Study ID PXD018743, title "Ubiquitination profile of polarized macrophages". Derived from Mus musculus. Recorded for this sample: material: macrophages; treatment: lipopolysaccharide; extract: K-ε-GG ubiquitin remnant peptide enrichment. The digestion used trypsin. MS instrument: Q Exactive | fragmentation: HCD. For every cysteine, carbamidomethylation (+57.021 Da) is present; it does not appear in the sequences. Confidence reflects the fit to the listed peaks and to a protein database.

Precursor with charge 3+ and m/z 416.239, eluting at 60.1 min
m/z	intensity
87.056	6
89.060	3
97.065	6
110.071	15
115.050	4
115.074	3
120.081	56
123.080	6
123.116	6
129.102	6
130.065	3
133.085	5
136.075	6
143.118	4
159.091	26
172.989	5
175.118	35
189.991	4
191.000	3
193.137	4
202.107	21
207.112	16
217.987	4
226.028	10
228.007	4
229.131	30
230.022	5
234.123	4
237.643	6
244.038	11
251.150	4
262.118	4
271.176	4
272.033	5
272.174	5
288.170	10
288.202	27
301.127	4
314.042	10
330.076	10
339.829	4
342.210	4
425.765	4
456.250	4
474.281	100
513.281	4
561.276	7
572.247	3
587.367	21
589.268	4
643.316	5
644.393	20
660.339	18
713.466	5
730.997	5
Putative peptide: VK[GG]NFGIWLR
Confidence: confident, 99%
Alternatives: none in contention
Modified residues: a diglycine remnant of ubiquitin on K2
Calculated mass: 1245.6982 Da
Source protein: Large ribosomal subunit protein eL20 (Rpl18a, P62717)
Location: 75-83
Organism: Mus musculus
Order taken from the database: V1-K2
Peaks accounted for: N immonium (87.056); F immonium (120.081); W immonium (159.091); y1 (175.118); y3-NH3 2+ (229.131); internal-NF-CO (234.123); y3 2+ (237.643); internal-NF (262.118); y2-NH3 (271.176); y2 (288.202); b2 (342.210); b3 (456.250); y3 (474.281); internal-K[GG]NFG (561.276); y4 (587.367); b5-NH3 (643.316); y5 (644.393); b5 (660.339)